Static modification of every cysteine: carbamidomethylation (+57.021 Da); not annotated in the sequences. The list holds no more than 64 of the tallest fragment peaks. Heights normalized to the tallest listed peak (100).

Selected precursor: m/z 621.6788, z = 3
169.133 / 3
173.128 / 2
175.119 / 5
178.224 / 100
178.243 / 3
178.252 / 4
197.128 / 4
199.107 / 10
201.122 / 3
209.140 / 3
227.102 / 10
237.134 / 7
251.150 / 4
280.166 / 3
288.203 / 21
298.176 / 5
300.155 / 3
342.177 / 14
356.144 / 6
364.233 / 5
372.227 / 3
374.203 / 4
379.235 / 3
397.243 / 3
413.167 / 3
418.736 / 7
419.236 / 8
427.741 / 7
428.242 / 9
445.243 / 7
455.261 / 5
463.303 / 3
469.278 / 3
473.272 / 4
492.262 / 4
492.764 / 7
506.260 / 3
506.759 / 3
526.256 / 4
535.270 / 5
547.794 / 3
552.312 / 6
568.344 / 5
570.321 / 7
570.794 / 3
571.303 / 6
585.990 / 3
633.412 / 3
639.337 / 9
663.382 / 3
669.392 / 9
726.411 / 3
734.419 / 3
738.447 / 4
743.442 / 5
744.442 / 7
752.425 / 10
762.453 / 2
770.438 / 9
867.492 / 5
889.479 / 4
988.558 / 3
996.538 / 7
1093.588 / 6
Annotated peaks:
280.166  internal PVT-H2O
298.176  internal PVT
300.155  internal EGI
342.177  y(3)
356.144  internal PEE
364.233  internal LIH
397.243  internal PVTV
413.167  internal PEEG
455.261  y(4)
463.303  internal LIHV
469.278  b(5)
552.312  b(6)-H2O
568.344  y(5)
570.321  b(6)
639.337  b(13)-H2O++
669.392  b(7)
738.447  y(7)
752.425  b(8)-H2O
770.438  b(8)
867.492  b(9)
996.538  b(10)
1093.588  y(10)
Best candidate: SGKPVTVTPEEGILIHVS [very strong, 99%]
Modified residues: none
Formula: C83H139N21O27
Precursor error: -0.2 ppm
Share of listed intensity explained: 30%
Bond coverage: 10 of 17
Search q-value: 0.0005
Neutral mass: 1862.015 Da
Cleavage: one end was not made by the enzyme
Residues whose order the peaks leave open: S1-V5, G12-I13, H16-S18

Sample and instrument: Organism(s): Arabidopsis thaliana. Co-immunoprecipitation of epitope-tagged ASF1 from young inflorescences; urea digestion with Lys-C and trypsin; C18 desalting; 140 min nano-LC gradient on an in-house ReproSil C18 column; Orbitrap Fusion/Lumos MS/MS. Conditions of this sample: strain: Col-0; method: IP-MS, 140 min gradient, Orbitrap. Proteins were proteolysed with trypsin. The fragments were produced by HCD.